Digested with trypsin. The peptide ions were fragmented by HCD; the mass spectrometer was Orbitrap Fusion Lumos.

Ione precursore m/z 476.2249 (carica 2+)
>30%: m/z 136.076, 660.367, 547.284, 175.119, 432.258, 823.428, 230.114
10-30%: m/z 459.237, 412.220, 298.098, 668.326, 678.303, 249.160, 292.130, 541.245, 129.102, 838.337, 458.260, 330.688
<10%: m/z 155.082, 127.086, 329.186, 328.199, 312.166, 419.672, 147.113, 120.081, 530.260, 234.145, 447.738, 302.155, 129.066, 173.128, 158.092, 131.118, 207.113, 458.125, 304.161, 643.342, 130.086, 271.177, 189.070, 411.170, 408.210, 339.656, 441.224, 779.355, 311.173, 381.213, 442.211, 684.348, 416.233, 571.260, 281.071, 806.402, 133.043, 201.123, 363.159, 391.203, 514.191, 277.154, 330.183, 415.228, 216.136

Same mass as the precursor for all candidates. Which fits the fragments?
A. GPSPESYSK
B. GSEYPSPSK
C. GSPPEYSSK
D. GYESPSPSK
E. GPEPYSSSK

Candidate E. How many b and y ions does each candidate match? 3 for A, 2 for B, 2 for C, 2 for D and 5 for E.

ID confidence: 99%
Labelled peaks:
a2: 127.086
y1-H2O: 129.102
y1-NH3: 130.086
imm. Y: 136.076
y1: 147.113
b2: 155.082
y2-H2O: 216.136
y2: 234.145
y4: 408.210
y6: 668.326
y7-H2O: 779.355
Likely co-fragmented peptide: IC(cam)HC(cam)FSK (2+, m/z 476.21): y3 381.213, y4 541.245, y5 678.303, y6 838.337